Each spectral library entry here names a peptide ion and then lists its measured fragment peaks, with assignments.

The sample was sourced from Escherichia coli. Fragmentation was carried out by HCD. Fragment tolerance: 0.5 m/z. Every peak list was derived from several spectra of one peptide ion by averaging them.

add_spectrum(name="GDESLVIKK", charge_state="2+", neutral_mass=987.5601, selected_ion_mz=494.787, productMz=[217.19,242.25,250.22,252.27,275.29,294.20,300.26,302.19,303.30,325.22,339.14,356.34,370.64,388.36,389.23,400.05,401.31,408.81,411.22,429.15,434.37,457.96,458.96,466.20,467.08,468.34,477.34,485.31,486.11,487.46,488.47,502.39,600.53,601.39,687.56,688.61,798.60,816.62,914.50,915.56], h=[0.21,0.35,0.51,0.15,0.68,0.15,0.30,0.20,0.26,0.20,0.16,0.19,0.15,0.47,0.15,1.00,0.18,0.38,0.21,0.24,0.15,0.48,0.17,0.37,0.34,0.15,0.16,0.15,0.36,0.51,0.15,0.18,0.24,0.18,1.00,0.32,0.25,0.54,0.41,0.23], ann=["","","","","y2","","","b3","","","","","","y3","b4","","","y7^2","","","","","","","","","","","prec-H2O^2","y4","y4 13C","b5","y5","b6","y6","y6 13C","y7-H2O","y7","",""])
Confidence in the match: 99%